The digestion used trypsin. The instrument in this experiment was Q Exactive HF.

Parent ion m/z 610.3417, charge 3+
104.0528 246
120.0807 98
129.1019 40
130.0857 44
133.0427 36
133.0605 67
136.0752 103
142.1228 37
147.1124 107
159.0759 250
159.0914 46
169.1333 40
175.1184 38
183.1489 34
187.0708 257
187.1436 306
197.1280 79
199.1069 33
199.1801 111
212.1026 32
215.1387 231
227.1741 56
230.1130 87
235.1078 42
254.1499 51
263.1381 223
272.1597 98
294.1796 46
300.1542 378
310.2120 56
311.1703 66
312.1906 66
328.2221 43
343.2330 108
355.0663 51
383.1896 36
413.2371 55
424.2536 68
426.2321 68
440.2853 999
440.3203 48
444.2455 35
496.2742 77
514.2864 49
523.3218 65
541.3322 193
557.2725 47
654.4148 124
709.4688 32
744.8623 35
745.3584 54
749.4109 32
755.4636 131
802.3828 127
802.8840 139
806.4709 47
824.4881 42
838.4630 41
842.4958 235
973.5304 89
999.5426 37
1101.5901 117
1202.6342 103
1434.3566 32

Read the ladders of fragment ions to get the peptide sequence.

Neutral precursor mass: 1828.003 Da, from m/z 610.3417 at charge 3+.

Starting from water plus a proton (19.018), the y series reads from the C-terminus:
y1 147.1124: +128.0946 = K
y3 343.2330: +196.1206 = perhaps P + V (order unknown)
y4 440.2853: +97.0523 = P
y5 541.3322: +101.0469 = T
y6 654.4148: +113.0826 = L/I
y7 755.4636: +101.0488 = T
y8 842.4958: +87.0322 = S
y9 973.5304: +131.0346 = M
y(n) 1101.5901: +128.0597 = perhaps Q, or A + G (order unknown)
y(n) 1202.6342: +101.0441 = T
From the last y ion up to MH+: 626.38 = an unresolved gap

The b series goes from the N-terminus, and its starting value is a proton (1.007):
b(n) 187.0708: +186.0635 = perhaps W, or A + D, or E + G (order unknown)
b(n) 300.1542: +113.0834 = L/I
b(n) 413.2371: +113.0829 = L/I
b(n) 514.2864: +101.0493 = T

From b 514.2864, y 1202.6342 and the neutral mass: 113.10 = L/I

Sequence with mass gaps: <gap 186.0635>LLTLT<gap 128.0597>MSTLTP<gap 196.1206>K. L = Leu or Ile.

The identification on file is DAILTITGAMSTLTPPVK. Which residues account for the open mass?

- DA: calculated 186.064, observed 186.0635
- GA: calculated 128.059, observed 128.0597
- PV: calculated 196.121, observed 196.1206
Calculated mass 1828.002 Da; observed 1828.003 Da.

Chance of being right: 0.99
Peak assignments:
147.1124 y1
343.2330 y3
440.2853 y4
541.3322 y5
654.4148 y6
755.4636 y7
842.4958 y8
973.5304 y9
1101.5901 y11
1202.6342 y12
187.0708 b2
300.1542 b3
413.2371 b4
514.2864 b5
129.1019 y1-H2O
130.0857 y1-NH3
523.3218 y5-H2O
824.4881 y8-H2O
496.2742 b5-H2O
838.4630 b9-H2O
159.0759 a2
272.1597 a3
169.1333 internal PV-CO
187.1436 internal LT-CO
197.1280 internal PV
199.1069 internal TP
199.1801 internal IL-CO
212.1026 internal TGA-H2O
215.1387 internal LT
227.1741 internal IL
230.1130 internal TGA
294.1796 internal PPV
310.2120 internal ILT-H2O
312.1906 internal LTP
328.2221 internal ILT
104.0528 imm M